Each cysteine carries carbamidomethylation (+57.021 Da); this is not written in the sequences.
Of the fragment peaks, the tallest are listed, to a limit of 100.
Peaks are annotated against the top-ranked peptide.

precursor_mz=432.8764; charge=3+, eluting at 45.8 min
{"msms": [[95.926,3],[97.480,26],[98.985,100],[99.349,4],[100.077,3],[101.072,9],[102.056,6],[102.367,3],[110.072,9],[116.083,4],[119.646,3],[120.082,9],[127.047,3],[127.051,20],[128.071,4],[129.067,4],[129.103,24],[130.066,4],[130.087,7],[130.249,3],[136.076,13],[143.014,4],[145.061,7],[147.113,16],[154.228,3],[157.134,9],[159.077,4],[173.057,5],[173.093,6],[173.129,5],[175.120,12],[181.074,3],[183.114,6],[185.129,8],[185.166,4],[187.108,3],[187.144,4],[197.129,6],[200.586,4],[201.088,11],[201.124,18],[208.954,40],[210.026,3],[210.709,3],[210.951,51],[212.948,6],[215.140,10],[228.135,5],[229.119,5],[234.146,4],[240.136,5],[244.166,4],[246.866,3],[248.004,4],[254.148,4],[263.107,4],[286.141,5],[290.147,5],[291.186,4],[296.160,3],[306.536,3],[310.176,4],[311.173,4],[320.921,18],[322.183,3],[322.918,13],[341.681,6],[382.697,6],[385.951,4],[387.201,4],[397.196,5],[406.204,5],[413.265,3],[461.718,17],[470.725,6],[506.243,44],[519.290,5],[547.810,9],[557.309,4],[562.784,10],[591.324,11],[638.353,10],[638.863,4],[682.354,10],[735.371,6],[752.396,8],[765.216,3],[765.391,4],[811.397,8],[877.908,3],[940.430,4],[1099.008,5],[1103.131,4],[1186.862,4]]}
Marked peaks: y1 = 175.120, y2 = 290.147, y4 = 519.290, y5 = 682.354, y5^2 = 341.681, y6 = 811.397, y6^2 = 406.204, y7^2 = 470.725, y8^2 = 506.243, y9^2 = 562.784, b2 = 173.057, b3 = 286.141, y6-18^2 = 397.196, y7-18^2 = 461.718, a2 = 145.061, Imm-E = 102.056, Imm-Y = 136.076
Putative peptide: GDLAEEYTKDR
Probability correct: 99%
Mods: none | Matched intensity: 21% | Cleavages seen: 8 of 10 | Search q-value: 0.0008

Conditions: Cleavage enzyme: trypsin. Fragmentation by HCD; spectra measured on Q Exactive.